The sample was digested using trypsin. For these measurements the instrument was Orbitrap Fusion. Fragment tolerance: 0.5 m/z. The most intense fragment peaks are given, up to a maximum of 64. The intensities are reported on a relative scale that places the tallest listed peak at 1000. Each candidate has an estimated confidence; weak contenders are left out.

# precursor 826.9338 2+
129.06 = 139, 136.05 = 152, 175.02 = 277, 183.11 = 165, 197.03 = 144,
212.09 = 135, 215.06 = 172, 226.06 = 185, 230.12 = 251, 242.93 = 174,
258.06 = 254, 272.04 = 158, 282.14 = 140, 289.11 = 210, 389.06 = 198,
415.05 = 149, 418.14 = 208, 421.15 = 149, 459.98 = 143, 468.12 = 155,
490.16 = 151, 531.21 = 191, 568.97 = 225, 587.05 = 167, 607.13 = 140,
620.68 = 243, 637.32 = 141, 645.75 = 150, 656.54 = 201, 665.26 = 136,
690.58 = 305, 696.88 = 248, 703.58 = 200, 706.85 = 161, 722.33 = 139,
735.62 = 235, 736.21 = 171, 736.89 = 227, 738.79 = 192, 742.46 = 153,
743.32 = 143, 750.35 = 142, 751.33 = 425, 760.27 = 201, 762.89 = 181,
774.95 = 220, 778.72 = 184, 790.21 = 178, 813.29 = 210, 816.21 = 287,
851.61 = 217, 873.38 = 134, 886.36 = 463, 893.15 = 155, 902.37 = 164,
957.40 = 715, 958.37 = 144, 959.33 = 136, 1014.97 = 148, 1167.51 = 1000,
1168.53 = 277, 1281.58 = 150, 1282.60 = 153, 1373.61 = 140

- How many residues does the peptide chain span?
  Residue count: 14.

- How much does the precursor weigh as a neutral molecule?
  First m/z − 1.00728, then × 2: 1651.853 Da.

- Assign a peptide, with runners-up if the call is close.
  {"ELENPLANQILENR": "99%"}

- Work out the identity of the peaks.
  175.02 = y1 +R | 289.11 = y2 +N | 418.14 = y3 +E | 531.21 = y4 +L | 886.36 = y7 +NQI | 957.40 = y8 +A | 1167.51 = y10 +PL | 1281.58 = y11 +N | 242.93 = b2 +EL | 272.04 = y2-NH3 | 468.12 = b4-H2O | 750.35 = b7-NH3 | 215.06 = a2 | 958.37 = y8 13C | 1168.53 = y10 13C

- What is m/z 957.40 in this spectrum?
  Peak m/z 957.40 -> y8: the last 8 residues (ANQILENR), charge 1+.

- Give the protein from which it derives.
  Chaperone protein ClpB (clpB, Q10YU4), residues 863 to 876.

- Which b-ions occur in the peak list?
  b2.